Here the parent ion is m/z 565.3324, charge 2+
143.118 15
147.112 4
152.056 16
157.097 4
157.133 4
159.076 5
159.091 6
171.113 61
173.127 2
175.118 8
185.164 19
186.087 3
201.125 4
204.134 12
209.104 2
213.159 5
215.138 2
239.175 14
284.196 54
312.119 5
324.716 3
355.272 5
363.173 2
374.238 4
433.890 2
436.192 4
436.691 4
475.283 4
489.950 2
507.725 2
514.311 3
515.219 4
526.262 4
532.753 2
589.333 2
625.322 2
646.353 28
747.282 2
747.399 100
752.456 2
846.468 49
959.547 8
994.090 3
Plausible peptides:
1. VALVTGGGTGIGK | 50%
2. VALVTGGGTGLGK | 50%
Neutral mass: 1128.650 Da
Matched peaks, taking the likeliest candidate:
y_1: 147.112
y_2: 204.134
y_4: 374.238
y_5: 475.283
y_7: 589.333
y_8: 646.353
y_9: 747.399
y_10: 846.468
y_11: 959.547
b_2: 171.113
b_3: 284.196
a_2: 143.118
internal TG: 159.076
internal VT-28: 173.127
internal LV-28: 185.164
internal VT: 201.125
internal LV: 213.159

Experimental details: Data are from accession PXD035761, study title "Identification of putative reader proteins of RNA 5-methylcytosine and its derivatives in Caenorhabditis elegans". The sample under study is from Caenorhabditis elegans. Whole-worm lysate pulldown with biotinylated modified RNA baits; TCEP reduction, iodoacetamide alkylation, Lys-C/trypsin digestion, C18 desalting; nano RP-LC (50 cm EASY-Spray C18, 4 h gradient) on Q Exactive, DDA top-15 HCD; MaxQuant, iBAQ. Experimental condition: material: whole worm lysate, RNA bait pulldown; time: gravid adult; medium: NGM plates with E. coli HB101. Digestion was done with trypsin. The instrument in this experiment was Q Exactive. The peak lists were processed by MaxQuant, which moves fragments of known charge to their 1+ m/z.